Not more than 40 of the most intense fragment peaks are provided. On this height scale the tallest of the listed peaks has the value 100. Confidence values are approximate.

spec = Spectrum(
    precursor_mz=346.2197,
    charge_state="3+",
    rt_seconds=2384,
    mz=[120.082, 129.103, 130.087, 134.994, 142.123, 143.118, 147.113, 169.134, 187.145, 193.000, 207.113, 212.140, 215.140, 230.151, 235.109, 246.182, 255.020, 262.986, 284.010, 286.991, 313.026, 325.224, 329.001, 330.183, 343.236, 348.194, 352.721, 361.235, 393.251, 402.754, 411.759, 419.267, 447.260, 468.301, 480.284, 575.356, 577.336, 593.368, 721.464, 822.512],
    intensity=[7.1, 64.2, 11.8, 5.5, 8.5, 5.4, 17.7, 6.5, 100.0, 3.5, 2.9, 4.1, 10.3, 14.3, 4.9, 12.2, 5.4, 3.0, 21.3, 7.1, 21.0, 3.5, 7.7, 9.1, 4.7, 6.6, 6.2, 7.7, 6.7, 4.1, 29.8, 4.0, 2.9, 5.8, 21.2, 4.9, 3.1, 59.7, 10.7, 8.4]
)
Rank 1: TITKLSFVK, 0.99
Chemical formula: C49H85N11O13
Monoisotopic mass: 1035.6328 Da
Error: +4.3 ppm
Bond coverage: 8 of 8
Protein: Alpha-2-macroglobulin (A2M, P01023)
Location: 346-354
Observed mass: 1035.637 Da
Residues whose order the peaks leave open: none
Labelled peaks: 147.113 [y1], 246.182 [y2], 393.251 [y3], 480.284 [y4], 593.368 [y5], 721.464 [y6], 361.235 [y6++], 822.512 [y7], 411.759 [y7++], 468.301 [y8++], 215.140 [b2], 129.103 [y1-H2O], 130.087 [y1-NH3], 575.356 [y5-H2O], 352.721 [y6-NH3++], 402.754 [y7-H2O++], 187.145 [a2], 207.113 [SF-CO internal], 212.140 [TK-H2O internal], 230.151 [TK internal], 235.109 [SF internal], 325.224 [ITK-H2O internal], 330.183 [LSF-H2O internal], 343.236 [ITK internal], 348.194 [LSF internal], 447.260 [LSFV internal], 120.082 [imm F]

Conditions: The sample was prepared from Homo sapiens. Cleavage enzyme: trypsin. Which fragmentation method? HCD.